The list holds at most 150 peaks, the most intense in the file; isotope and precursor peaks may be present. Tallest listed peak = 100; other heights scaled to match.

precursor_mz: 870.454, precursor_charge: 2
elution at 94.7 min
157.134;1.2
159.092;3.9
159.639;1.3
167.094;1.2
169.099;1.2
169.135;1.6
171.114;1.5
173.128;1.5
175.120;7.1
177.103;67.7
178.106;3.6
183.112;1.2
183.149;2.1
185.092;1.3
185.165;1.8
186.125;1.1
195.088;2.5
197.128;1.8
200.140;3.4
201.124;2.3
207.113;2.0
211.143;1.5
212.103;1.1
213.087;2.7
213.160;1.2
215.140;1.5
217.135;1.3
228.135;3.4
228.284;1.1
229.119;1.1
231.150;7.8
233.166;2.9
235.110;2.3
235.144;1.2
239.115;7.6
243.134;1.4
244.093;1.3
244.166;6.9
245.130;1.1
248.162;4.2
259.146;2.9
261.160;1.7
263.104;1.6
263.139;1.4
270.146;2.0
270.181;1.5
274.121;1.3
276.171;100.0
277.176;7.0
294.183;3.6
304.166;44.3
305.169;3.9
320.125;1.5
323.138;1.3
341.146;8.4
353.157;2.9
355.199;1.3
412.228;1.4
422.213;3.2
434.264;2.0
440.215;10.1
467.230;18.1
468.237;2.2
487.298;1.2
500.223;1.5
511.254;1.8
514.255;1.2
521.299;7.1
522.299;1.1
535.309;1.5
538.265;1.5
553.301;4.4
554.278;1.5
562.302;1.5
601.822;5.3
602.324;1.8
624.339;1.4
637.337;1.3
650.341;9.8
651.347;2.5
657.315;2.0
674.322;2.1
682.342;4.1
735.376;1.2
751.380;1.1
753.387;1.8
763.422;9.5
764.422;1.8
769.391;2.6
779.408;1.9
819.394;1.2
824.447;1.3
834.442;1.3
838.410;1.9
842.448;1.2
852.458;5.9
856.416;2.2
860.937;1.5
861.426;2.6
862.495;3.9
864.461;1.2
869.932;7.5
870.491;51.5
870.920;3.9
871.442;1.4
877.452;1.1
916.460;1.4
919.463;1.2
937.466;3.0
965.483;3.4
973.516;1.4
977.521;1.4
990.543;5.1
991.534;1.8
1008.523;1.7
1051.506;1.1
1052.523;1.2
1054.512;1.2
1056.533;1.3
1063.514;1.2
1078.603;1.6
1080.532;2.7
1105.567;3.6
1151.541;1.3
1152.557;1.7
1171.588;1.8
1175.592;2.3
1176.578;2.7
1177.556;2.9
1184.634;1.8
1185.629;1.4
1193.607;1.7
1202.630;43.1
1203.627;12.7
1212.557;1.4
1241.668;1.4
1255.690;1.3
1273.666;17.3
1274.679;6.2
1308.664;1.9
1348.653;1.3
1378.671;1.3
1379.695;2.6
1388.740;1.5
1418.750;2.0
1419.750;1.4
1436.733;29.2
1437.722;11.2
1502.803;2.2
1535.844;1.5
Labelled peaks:
| m/z | ion |
|---|---|
| 276.171 | a(2) |
| 177.103 | a(1) |
| 304.166 | b(2) |
| 1202.630 | y(11) |
| 1436.733 | y(13) |
| 467.230 | b(3) |
| 1273.666 | y(12) |
| 1203.627 | y(11) isotope |
| 440.215 | internal PDQV |
| 650.341 | y(6) |
| 763.422 | y(7) |
| 341.146 | internal PDQ |
| 521.299 | y(5) |
| 277.176 | a(2) isotope |
| 1274.679 | y(12) isotope |
| 601.822 | y(11)++ |
| 990.543 | y(9) |
| 553.301 | y(10)++ |
| 248.162 | y(2) |
| 682.342 | internal PDQVIE |
| 305.169 | b(2) isotope |
| 862.495 | y(8) |
| 178.106 | a(1) isotope |
| 1105.567 | y(10) |
| 228.135 | internal QV |
| 200.140 | internal QV-CO |
| 213.087 | internal PD |
| 861.426 | prec-H2O++ |
| 651.347 | y(6) isotope |
| 235.110 | internal YA |
| 201.124 | internal VT |
| 468.237 | b(3) isotope |
| 1418.750 | y(13)-H2O |
| 207.113 | internal YA-CO |
| 434.264 | y(4) |
| 1184.634 | y(11)-H2O |
| 764.422 | y(7) isotope |
| 185.165 | internal VI-CO |
| 602.324 | y(11)++ isotope |
| 173.128 | internal VT-CO |
| 538.265 | b(4) |
| 215.140 | internal IE-CO |
| 1419.750 | y(13)-H2O isotope |
| 243.134 | internal IE |
| 263.139 | internal VY |
| 1185.629 | y(11)-H2O isotope |
| 973.516 | y(9)-NH3 |
| 637.337 | y(12)++ |
| 244.093 | internal DQ |
| 185.092 | internal PD-CO |
| 235.144 | internal VY-CO |
| 183.112 | internal VT-H2O |
| 169.099 | internal AP |
| 213.160 | internal VI |
| 522.299 | y(5) isotope |
ID: [Carbamidomethyl]-FVYAPDQVIESSVTK
Match probability: 40%
Precursor neutral mass: 1738.893 Da

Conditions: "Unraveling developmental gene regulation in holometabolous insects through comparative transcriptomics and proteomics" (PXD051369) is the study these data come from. This sample is of Bombyx mori origin. Sample details: material: whole animal; time: pupa, day 3 post-pupation; stage: pupa. Protease for the digest: trypsin. The fragmentation method was HCD, and the measurements were made on Orbitrap Exploris 480.